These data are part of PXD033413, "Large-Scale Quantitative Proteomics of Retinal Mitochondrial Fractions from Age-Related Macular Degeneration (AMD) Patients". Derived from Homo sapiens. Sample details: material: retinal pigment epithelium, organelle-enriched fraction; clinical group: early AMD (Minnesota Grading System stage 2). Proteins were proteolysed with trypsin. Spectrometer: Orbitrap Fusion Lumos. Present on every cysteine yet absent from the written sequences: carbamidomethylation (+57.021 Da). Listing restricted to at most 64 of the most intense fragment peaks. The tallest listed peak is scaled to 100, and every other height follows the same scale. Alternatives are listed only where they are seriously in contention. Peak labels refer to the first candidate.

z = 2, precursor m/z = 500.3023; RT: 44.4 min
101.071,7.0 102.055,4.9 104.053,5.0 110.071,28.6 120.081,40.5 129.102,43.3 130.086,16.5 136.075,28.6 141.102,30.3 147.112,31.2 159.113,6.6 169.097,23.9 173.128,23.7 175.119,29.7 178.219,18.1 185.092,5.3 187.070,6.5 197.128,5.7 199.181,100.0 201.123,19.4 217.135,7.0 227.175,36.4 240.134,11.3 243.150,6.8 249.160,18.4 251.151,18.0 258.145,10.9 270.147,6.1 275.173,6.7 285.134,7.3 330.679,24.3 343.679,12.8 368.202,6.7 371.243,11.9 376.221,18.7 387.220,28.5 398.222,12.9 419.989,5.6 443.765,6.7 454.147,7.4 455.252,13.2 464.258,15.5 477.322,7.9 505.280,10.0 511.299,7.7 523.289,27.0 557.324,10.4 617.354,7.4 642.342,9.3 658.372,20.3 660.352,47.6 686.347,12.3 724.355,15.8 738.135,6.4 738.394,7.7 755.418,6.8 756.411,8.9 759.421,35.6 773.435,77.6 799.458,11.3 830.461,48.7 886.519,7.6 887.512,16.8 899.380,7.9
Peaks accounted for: {"a2": 199.181, "y6": 773.435, "y5": 660.352, "y1-H2O": 129.102, "immonium F": 120.081, "b2": 227.175, "y1": 147.112, "immonium H": 110.071, "y6 2+": 387.220, "y4": 523.289, "y5 2+": 330.679, "y3": 376.221, "int LH": 251.151, "y1-NH3": 130.086, "int LHF": 398.222, "y2-NH3": 258.145, "y4-H2O": 505.280, "y5-H2O": 642.342, "y6-NH3": 756.411, "b4": 477.322, "y7": 886.519, "int HF": 285.134, "immonium Q": 101.071, "y6-H2O": 755.418, "y7 2+": 443.765, "y2": 275.173}
Call: LILHFTQK
Conf.: 99%
Calculated monoisotopic mass: 998.5913 Da
Share of listed intensity explained: 54%
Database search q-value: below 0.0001
Protein: Solute carrier family 22 member 23 (SLC22A23, A1A5C7)
Residues: 382-389
Protein's organism: Homo sapiens